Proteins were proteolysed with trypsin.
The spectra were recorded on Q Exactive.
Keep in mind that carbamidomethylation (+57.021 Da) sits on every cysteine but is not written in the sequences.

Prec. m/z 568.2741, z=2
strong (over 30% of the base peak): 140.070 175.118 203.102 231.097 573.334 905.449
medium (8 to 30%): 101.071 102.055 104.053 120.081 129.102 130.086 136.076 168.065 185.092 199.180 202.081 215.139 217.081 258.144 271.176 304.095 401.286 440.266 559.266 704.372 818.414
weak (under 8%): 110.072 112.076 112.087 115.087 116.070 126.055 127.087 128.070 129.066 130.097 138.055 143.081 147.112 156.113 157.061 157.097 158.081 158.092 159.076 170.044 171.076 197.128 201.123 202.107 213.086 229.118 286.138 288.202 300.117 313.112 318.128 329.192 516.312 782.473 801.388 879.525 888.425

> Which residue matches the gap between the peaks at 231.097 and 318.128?
The step is 87.031; serine (S) has residue mass 87.032 and matches it.

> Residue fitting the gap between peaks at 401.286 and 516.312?
With a residue mass of 115.027, aspartate (D) matches the gap of 115.026.

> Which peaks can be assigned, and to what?
102.06: E immonium
104.05: M immonium
112.09: R-NH3 immonium
158.09: y1-NH3
175.12: y1
201.12: int DL-CO
202.08: int SN
203.10: a2
213.09: b2-H2O
217.08: int ES
229.12: int DL
231.10: b2
271.18: y2-NH3
286.14: int GDL
288.20: y2
300.12: b3-H2O
304.10: int MGD
318.13: b3
401.29: y3
516.31: y4
559.27: parent-H2O++
573.33: y5
704.37: y6
801.39: y7-NH3
818.41: y7
888.43: y8-NH3
905.45: y8

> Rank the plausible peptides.
TESNMGDLIR (confident, 99%)

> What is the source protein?
BMA-UNC-44, isoform a (bma-unc-44, A0A0J9XL62), residues 1890 to 1899 (shared; other genes: 3).

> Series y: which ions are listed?
y1, y2, y3, y4, y5, y6, y7 and y8.